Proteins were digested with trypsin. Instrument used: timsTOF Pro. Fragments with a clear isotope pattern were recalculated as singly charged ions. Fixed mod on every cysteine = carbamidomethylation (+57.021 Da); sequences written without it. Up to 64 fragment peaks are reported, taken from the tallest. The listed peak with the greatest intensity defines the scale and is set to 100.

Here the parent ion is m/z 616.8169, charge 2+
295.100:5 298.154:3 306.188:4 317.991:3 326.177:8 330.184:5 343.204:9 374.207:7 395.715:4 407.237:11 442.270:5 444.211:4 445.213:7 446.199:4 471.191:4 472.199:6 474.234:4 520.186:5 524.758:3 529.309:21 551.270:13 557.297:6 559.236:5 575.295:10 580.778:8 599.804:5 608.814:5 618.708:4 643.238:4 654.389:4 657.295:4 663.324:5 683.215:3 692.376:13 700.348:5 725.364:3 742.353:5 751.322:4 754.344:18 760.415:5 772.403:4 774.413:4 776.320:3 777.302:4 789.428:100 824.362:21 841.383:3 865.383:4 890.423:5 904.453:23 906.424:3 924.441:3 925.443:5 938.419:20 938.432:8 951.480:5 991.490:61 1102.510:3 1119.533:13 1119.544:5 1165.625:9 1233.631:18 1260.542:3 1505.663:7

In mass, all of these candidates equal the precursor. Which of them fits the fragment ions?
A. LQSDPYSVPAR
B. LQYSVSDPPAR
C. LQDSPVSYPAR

Result: A, LQSDPYSVPAR. Ion matches (b and y): 10 for A, 4 for B and 7 for C.

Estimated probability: 0.99
Fragment assignments: 789.428: y7+, 991.490: y9+, 904.453: y8+, 529.309: y5+, 551.270: y10-H2O++, 692.376: y6+, 343.204: y3+, 326.177: y3-NH3+, 890.423: b8+, 442.270: y4+, 1119.544: y10+, 444.211: b4+, 772.403: y7-NH3+, 1102.510: y10-NH3+